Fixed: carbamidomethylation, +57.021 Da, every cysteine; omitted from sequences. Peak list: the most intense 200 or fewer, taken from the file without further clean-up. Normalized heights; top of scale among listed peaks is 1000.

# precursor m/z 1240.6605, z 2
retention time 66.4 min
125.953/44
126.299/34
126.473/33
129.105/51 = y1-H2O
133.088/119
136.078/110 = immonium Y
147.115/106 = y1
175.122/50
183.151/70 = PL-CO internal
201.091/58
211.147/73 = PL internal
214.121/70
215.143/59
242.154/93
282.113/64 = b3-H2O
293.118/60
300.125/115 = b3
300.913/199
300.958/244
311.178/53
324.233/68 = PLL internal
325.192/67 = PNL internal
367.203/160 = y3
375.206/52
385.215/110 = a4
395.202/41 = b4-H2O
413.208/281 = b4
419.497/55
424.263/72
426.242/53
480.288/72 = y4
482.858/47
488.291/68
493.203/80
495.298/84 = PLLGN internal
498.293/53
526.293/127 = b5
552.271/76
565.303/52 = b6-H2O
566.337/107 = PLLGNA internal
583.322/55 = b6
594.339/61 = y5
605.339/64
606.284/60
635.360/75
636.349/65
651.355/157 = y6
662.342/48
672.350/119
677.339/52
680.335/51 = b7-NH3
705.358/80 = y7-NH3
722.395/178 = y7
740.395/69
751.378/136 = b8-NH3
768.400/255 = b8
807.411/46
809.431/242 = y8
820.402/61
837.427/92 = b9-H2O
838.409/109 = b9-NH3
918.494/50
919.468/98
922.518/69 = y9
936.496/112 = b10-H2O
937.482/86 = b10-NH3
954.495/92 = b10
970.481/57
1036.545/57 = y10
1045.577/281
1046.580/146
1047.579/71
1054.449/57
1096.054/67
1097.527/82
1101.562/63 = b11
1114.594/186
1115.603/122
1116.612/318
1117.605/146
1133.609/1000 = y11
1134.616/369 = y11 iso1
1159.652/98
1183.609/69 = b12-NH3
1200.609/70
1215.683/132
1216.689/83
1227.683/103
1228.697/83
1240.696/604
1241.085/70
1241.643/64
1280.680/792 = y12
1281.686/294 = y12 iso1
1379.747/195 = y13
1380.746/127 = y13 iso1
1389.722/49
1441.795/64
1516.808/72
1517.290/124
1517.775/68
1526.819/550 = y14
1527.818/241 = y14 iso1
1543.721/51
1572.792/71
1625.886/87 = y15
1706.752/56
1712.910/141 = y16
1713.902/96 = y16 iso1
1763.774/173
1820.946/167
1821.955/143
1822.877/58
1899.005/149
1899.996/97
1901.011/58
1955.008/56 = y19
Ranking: {"DSPLLGNASVFVFPNLSAGNIGYK": "very high, 99%"}
Molecular formula: C114H174N28O34
Monoisotopic mass: 2479.2747 Da
Mass error: +12.8 ppm
Share of listed intensity explained: 53%
Cleavages seen: 19 of 23
Order not shown by the fragments: D1-P3, N7-A8, G22-Y23

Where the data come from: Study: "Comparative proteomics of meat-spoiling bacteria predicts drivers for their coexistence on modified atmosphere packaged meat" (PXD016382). Digestion was done with trypsin. The measurements used Q Exactive HF-X as the mass spectrometer and HCD for fragmentation.